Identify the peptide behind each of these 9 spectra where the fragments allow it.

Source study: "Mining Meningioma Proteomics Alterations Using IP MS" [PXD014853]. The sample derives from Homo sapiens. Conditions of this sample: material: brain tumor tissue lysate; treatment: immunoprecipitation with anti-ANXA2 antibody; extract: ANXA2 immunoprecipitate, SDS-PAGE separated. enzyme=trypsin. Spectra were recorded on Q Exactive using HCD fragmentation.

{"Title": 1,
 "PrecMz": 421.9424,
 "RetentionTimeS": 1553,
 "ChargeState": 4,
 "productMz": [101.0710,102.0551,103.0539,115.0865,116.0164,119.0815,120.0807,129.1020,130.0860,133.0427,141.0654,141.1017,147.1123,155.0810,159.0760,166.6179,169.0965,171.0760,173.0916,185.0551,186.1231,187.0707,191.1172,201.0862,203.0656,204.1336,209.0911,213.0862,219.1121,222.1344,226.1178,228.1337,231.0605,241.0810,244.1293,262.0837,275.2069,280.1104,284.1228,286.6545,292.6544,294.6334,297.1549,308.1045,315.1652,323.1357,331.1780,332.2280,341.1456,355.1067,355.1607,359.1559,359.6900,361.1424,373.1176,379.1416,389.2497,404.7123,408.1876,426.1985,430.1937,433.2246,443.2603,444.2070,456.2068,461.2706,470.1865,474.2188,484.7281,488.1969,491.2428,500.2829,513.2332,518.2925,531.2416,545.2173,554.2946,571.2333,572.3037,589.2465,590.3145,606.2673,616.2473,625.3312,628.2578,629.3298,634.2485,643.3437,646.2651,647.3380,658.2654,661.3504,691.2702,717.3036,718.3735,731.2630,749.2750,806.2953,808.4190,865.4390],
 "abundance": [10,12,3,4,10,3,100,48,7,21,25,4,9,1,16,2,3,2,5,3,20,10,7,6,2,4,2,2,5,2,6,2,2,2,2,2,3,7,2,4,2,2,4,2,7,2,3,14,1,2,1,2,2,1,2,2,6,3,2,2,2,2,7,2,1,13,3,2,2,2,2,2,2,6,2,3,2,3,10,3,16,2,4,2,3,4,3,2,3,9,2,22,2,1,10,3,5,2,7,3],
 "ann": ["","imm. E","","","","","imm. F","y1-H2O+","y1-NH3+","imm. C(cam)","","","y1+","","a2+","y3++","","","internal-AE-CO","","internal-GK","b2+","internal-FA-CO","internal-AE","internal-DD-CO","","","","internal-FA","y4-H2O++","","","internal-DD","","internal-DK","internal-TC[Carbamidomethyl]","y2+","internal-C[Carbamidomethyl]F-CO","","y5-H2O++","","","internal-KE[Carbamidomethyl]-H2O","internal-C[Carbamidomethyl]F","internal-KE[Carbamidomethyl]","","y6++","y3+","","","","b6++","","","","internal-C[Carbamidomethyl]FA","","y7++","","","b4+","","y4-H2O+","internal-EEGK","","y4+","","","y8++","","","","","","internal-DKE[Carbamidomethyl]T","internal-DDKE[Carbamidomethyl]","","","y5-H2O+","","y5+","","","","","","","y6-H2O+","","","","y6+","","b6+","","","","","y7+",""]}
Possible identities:
  ADDKE[Carbamidomethyl]TC[Carbamidomethyl]FAEEGKK [40%]
  ADD[Carbamidomethyl]KETC[Carbamidomethyl]FAEEGKK [15%]
  [Carbamidomethyl]-ADDKETC[Carbamidomethyl]FAEEGKK [10%]
  ADDK[Carbamidomethyl]ETC[Carbamidomethyl]FAEEGKK [10%]
  other [25%]
Same sequence; the site is what is uncertain.

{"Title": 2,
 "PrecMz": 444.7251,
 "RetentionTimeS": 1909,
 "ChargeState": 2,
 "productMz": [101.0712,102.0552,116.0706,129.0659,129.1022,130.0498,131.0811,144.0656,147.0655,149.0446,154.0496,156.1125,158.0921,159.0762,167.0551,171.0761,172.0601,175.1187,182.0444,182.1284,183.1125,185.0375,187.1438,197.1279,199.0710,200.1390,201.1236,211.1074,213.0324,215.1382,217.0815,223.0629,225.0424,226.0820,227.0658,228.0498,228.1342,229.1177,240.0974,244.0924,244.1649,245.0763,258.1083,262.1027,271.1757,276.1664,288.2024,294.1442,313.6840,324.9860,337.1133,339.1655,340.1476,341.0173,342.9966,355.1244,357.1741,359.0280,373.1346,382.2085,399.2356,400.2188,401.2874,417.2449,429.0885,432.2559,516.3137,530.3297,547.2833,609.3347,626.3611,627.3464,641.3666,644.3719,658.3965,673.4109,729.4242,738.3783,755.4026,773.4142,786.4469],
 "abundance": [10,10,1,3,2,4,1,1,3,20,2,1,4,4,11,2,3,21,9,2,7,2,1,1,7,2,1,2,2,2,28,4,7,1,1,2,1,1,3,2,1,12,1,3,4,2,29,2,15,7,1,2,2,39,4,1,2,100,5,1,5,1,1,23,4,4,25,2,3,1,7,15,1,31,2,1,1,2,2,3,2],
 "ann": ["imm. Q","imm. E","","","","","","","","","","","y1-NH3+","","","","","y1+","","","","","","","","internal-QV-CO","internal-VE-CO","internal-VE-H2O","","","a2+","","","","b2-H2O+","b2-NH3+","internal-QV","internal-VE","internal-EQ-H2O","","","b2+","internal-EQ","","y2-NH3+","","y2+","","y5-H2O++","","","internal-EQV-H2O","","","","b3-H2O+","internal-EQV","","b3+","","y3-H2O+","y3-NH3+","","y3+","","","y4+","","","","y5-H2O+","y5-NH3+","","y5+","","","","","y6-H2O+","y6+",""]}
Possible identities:
  N[Deamidated]EQVEIR [99%]
Mods: deamidation on N1; Stretches of unproven order: none

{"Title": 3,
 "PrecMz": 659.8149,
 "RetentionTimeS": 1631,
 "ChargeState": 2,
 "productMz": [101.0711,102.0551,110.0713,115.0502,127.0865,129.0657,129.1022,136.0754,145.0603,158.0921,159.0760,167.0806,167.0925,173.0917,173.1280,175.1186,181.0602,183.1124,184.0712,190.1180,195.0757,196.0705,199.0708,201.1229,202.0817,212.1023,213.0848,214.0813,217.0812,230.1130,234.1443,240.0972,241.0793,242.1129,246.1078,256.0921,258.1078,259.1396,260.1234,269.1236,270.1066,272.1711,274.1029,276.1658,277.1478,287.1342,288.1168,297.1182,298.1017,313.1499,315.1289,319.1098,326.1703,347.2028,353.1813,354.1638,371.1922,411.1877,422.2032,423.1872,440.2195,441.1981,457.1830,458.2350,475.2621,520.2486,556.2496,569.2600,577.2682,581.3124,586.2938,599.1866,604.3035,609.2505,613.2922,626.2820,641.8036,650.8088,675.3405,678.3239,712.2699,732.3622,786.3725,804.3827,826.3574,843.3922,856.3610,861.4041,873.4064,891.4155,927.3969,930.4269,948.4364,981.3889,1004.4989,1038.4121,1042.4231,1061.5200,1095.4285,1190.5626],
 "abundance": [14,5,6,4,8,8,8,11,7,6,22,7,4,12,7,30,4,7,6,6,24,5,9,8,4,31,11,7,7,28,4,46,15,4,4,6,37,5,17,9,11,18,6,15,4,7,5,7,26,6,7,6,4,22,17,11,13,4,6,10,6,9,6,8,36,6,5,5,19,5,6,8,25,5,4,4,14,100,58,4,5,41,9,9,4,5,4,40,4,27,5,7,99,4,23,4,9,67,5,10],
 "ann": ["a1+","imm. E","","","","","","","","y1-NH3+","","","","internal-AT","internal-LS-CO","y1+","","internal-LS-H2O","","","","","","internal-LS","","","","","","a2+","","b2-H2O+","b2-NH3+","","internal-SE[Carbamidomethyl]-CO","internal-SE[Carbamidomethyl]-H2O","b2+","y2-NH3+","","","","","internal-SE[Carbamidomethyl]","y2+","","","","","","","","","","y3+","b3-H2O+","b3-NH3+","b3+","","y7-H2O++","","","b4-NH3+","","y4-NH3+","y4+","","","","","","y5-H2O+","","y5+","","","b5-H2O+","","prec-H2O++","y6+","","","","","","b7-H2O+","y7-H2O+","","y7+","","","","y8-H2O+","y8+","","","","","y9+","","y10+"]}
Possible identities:
  QELSE[Carbamidomethyl]AEQATR [70%]
  other [30%]

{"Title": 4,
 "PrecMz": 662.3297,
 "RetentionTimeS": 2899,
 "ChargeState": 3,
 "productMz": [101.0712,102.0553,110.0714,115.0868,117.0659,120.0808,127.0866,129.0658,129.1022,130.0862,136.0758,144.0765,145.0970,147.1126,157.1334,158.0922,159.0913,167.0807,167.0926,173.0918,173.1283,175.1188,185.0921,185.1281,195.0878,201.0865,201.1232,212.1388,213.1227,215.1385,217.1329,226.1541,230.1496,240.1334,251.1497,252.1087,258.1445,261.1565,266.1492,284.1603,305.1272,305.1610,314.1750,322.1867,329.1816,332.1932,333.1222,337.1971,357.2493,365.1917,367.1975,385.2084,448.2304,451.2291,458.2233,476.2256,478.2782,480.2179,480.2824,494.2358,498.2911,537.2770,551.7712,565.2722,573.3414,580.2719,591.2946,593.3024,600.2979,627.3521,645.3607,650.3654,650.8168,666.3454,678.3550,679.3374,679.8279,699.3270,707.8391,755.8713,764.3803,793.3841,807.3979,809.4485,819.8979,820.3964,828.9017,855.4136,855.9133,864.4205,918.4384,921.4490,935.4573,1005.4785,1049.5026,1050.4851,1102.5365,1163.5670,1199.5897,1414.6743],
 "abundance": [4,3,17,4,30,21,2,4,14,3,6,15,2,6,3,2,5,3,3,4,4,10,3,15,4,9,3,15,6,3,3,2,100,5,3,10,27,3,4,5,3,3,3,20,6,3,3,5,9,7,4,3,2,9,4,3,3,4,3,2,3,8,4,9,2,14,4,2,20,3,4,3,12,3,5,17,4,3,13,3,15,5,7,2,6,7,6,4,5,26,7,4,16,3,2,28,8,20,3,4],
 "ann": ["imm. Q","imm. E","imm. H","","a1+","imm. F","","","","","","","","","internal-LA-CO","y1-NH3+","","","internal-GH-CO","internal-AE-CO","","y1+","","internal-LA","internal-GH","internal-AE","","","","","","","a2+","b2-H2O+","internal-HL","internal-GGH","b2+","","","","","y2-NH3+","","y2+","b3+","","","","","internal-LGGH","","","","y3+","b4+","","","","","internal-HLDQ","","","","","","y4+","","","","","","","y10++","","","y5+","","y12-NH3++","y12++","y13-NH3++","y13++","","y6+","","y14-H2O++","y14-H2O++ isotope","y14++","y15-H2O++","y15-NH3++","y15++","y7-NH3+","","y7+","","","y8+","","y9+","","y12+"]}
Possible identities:
  [Carbamidomethyl]-SLAELGGHLDQQVEEFR [70%]
  other [30%]

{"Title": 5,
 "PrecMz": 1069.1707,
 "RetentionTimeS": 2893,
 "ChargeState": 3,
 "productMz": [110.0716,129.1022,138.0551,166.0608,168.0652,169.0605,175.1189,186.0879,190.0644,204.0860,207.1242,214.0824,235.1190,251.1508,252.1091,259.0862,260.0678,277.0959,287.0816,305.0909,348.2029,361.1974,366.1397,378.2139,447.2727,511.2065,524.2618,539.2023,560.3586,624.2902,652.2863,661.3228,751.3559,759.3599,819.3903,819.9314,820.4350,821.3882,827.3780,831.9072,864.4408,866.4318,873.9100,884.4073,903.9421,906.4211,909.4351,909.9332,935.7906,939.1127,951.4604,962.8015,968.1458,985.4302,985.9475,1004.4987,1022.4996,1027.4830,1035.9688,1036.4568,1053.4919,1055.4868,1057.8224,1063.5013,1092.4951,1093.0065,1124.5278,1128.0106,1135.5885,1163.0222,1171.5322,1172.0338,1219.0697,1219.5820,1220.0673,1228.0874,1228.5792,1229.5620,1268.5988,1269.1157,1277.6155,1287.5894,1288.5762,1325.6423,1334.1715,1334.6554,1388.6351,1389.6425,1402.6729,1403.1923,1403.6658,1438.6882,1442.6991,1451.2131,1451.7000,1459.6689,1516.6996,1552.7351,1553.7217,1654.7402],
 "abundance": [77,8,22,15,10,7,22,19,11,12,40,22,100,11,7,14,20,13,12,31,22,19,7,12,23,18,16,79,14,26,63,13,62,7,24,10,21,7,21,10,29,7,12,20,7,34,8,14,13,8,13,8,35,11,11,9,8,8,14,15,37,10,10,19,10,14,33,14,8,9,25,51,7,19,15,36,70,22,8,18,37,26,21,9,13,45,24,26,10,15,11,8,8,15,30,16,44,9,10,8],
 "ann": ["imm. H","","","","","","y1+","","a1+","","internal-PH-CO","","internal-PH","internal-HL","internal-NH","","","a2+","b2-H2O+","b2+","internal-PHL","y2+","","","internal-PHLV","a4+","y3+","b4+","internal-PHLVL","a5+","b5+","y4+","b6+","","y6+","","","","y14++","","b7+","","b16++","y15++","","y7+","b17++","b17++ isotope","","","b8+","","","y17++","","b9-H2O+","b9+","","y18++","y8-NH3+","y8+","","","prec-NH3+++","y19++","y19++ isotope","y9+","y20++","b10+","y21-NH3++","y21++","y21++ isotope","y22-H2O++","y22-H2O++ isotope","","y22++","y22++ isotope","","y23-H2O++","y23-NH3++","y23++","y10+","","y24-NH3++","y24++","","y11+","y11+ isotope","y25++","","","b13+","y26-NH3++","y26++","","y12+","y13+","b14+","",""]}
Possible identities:
  [Carbamidomethyl]-C[Carbamidomethyl]SPHLVLSALTSDNHGATYAFSGTHYWR [70%]
  other [30%]

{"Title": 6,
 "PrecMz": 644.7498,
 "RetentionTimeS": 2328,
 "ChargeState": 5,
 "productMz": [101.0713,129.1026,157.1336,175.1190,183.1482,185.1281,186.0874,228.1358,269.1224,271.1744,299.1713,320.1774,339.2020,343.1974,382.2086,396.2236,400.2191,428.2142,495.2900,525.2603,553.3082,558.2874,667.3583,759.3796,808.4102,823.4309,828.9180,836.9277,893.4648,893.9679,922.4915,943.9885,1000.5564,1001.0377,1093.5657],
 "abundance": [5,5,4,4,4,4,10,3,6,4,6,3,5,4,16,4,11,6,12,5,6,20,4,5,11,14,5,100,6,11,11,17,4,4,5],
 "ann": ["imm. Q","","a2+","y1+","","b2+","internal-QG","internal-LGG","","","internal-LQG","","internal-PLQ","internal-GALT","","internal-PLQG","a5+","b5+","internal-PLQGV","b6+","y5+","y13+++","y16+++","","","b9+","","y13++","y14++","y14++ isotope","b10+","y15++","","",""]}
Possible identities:
  IAGDAPLQGVLGGALTIPC[Carbamidomethyl]HVH[Carbamidomethyl]YLRPPPSR [20%]
  IAGDAPLQGVLGGALTIPC[Carbamidomethyl]H[Carbamidomethyl]VHYLRPPPSR [20%]
  other [60%]
Same sequence; the site is what is uncertain.

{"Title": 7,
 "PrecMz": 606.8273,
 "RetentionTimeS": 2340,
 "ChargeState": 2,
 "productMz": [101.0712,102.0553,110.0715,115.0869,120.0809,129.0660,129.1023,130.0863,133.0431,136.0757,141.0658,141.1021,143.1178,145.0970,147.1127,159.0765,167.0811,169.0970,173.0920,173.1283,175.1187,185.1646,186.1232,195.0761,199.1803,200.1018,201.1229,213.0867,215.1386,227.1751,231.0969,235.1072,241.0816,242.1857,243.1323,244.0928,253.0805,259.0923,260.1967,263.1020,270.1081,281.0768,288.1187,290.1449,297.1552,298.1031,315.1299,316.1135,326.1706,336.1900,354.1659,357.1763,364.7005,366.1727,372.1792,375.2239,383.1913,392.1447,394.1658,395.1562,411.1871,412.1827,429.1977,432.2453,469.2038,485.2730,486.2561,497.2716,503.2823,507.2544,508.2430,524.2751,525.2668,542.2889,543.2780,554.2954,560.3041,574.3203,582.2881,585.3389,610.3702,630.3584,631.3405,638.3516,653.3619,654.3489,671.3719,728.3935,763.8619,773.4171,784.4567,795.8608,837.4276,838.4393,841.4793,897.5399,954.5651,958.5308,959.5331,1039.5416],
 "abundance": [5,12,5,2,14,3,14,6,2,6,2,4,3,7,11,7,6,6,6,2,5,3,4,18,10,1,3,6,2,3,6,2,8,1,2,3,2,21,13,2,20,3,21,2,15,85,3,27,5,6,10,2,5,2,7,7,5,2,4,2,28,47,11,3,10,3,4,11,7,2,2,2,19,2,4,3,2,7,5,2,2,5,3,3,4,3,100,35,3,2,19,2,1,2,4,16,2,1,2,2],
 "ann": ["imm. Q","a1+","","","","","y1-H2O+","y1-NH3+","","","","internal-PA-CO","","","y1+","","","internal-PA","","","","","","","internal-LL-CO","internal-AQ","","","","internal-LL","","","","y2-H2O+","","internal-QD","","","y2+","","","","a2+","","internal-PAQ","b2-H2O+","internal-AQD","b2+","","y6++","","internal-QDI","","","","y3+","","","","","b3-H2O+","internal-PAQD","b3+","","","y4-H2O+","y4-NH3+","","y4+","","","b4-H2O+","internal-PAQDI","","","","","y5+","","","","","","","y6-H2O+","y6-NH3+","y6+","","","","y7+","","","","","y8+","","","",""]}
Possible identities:
  EE[Carbamidomethyl]LLPAQDIK [50%]
  E[Carbamidomethyl]ELLPAQDIK [15%]
  [Carbamidomethyl]-EELLPAQDIK [10%]
  other [25%]
Same sequence; the site is what is uncertain.

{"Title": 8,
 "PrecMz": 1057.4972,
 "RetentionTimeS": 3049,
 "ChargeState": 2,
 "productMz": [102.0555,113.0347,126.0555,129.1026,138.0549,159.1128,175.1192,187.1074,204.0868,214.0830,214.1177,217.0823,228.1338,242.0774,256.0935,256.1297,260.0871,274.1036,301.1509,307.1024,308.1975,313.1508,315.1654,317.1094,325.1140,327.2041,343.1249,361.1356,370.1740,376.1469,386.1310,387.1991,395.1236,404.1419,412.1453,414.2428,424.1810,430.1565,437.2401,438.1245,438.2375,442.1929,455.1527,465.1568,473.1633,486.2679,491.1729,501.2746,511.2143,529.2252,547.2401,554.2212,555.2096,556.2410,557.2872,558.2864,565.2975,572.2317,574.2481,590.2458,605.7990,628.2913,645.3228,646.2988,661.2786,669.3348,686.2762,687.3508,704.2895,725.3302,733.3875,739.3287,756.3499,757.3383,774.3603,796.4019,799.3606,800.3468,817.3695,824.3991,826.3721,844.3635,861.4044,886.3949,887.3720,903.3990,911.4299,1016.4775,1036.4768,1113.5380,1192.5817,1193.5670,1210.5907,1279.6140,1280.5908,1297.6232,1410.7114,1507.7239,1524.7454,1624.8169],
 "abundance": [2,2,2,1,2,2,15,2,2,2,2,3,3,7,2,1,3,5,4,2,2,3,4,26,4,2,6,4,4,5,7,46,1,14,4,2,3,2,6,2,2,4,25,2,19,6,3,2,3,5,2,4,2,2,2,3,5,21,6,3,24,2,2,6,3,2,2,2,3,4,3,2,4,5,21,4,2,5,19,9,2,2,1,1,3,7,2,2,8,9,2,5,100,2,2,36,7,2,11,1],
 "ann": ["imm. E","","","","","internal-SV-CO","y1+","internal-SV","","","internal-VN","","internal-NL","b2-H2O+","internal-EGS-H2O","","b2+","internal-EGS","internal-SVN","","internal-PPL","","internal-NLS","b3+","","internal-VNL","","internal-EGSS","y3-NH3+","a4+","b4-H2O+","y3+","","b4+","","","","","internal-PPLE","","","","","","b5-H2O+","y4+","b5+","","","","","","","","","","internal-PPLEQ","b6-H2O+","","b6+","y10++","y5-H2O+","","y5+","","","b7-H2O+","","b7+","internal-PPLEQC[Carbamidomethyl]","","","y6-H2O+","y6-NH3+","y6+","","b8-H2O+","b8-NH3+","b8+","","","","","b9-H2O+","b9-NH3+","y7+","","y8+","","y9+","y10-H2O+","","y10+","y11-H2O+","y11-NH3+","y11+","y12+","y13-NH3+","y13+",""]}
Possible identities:
  [Carbamyl]-SEGSSVNLSPPLEQC[Carbamidomethyl]VPDR [85%]
  other [15%]
Mods: carbamylation on the N-terminus and carbamidomethylation on C15; From protein: Prothrombin (F2, P00734); Stretches of unproven order: S1-E2, P17-D18

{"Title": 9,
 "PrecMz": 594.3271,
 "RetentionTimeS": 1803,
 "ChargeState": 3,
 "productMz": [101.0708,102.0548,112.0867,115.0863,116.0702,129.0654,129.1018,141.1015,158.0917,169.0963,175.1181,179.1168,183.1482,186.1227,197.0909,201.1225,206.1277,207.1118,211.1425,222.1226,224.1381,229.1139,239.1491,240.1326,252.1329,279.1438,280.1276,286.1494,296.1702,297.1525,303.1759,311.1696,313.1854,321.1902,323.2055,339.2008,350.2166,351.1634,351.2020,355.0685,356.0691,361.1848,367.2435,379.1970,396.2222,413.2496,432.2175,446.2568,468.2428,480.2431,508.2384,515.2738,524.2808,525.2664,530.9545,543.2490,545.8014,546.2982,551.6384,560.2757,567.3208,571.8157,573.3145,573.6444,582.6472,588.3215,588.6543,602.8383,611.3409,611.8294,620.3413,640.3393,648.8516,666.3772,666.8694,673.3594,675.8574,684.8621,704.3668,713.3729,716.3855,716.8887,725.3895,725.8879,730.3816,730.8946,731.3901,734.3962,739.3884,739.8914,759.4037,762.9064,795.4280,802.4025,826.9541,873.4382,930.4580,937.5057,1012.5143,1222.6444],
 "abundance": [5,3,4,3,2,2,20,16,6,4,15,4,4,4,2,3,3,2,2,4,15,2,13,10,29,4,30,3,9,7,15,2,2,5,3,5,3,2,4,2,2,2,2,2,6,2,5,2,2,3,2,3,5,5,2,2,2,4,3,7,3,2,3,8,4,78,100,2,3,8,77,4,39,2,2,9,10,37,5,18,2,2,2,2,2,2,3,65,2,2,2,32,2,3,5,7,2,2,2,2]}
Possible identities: unknown